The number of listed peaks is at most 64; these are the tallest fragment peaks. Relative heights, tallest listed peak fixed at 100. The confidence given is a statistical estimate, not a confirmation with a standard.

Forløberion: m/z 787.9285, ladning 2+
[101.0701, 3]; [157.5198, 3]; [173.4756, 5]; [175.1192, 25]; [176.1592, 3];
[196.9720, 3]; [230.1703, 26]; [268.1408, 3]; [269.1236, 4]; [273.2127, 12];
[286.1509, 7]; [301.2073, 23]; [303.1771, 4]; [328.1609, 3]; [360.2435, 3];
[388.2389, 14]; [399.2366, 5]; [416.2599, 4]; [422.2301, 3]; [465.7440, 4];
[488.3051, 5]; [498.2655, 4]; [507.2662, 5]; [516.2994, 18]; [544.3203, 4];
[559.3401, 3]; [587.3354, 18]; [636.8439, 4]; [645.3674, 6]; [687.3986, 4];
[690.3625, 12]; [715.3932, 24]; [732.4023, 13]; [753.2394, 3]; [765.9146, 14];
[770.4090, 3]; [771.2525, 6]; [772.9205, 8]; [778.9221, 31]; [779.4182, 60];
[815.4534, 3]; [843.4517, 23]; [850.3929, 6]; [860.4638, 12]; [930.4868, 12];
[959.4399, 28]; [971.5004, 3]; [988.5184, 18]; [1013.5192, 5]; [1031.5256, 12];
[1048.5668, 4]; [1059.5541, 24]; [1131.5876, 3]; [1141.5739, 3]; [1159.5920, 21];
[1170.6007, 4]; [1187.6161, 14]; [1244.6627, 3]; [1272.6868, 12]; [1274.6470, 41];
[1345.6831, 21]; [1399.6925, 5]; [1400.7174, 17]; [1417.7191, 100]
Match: (+229.16)-ASQAQQSTQLQR
Assignment confidence: near certain, 99%
Modified residues: a TMT 6/10/11-plex tag on the N-terminus
Explained intensity: 65%
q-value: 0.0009
Source protein: Uncharacterized protein (CHLRE_12g520300v5, A0A2K3D413)
Residues whose order the peaks leave open: none
Peaks accounted for:
[101.0701, 3] "imm Q"; [157.5198, 3] "?"; [173.4756, 5] "?"; [175.1192, 25] "y1"; [176.1592, 3] "?";
[196.9720, 3] "?"; [230.1703, 26] "cleaved tag"; [268.1408, 3] "?"; [269.1236, 4] "?"; [273.2127, 12] "a1";
[286.1509, 7] "y2-17"; [301.2073, 23] "b1"; [303.1771, 4] "y2"; [328.1609, 3] "internal QAQ"; [360.2435, 3] "a2";
[388.2389, 14] "b2"; [399.2366, 5] "y3-17"; [416.2599, 4] "y3"; [422.2301, 3] "?"; [465.7440, 4] "?";
[488.3051, 5] "a3"; [498.2655, 4] "?"; [507.2662, 5] "?"; [516.2994, 18] "b3"; [544.3203, 4] "y4";
[559.3401, 3] "a4"; [587.3354, 18] "b4"; [636.8439, 4] "?"; [645.3674, 6] "y5"; [687.3986, 4] "a5";
[690.3625, 12] "?"; [715.3932, 24] "b5"; [732.4023, 13] "y6"; [753.2394, 3] "?"; [765.9146, 14] "?";
[770.4090, 3] "?"; [771.2525, 6] "?"; [772.9205, 8] "?"; [778.9221, 31] "prec-18^2"; [779.4182, 60] "prec-17^2";
[815.4534, 3] "a6"; [843.4517, 23] "b6"; [850.3929, 6] "?"; [860.4638, 12] "y7"; [930.4868, 12] "b7";
[959.4399, 28] "?"; [971.5004, 3] "y8-17"; [988.5184, 18] "y8"; [1013.5192, 5] "b8-18"; [1031.5256, 12] "b8";
[1048.5668, 4] "?"; [1059.5541, 24] "y9"; [1131.5876, 3] "?"; [1141.5739, 3] "b9-18"; [1159.5920, 21] "b9";
[1170.6007, 4] "?"; [1187.6161, 14] "y10"; [1244.6627, 3] "?"; [1272.6868, 12] "b10"; [1274.6470, 41] "y11";
[1345.6831, 21] "?"; [1399.6925, 5] "?"; [1400.7174, 17] "?"; [1417.7191, 100] "?"

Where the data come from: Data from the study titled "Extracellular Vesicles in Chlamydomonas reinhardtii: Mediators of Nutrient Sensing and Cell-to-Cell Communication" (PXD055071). The sample analysed here came from Chlamydomonas reinhardtii. The study examines extracellular vesicles released by the green microalga Chlamydomonas reinhardtii at different growth stages and under nitrogen depletion. EV proteomes were compared across logarithmic growth, nitrogen depletion and plateau (stationary) stage cultures, each in triplicate. The sample: material: extracellular vesicles from culture medium. The protein sample was treated with trypsin for digestion. Acquired on Orbitrap Fusion with HCD.